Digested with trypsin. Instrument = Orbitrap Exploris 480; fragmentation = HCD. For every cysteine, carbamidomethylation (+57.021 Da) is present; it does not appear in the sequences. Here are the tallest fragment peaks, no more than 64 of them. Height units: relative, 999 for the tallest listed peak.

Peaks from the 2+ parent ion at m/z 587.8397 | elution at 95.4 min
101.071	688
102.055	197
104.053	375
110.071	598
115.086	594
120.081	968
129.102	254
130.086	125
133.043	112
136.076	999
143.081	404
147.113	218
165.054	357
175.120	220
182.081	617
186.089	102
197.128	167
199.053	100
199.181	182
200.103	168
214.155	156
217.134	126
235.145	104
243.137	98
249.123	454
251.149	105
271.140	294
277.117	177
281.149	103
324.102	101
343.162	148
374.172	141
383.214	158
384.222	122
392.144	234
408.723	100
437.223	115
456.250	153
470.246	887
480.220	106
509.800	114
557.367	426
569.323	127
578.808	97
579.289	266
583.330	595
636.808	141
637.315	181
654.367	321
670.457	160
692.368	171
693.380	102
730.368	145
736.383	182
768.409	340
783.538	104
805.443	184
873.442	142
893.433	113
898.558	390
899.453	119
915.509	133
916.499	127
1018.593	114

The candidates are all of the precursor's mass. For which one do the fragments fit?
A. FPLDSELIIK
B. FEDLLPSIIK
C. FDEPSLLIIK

Option B: FEDLLPSIIK.

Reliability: 99%
Peak assignments: y1+ +K 147.113; y5+ 557.367; y6+ +L 670.457; y7+ +L 783.538; y8+ +D 898.558; b2+ +FE 277.117; b3+ +D 392.144; y1-H2O+ 129.102; y1-NH3+ 130.086; a2+ 249.123; E immonium 102.055; F immonium 120.081
Likely interfering peptide: AAQLLNDLHVPFEMNALSAHR (4+, m/z 587.55): b2+ 143.081; y1+ 175.120; b3+ 271.140; y3+ 383.214; b4+ 384.222; y4+ 470.246; y5+ 583.330; y6+ 654.367; y7+ 768.409; y8+ 899.453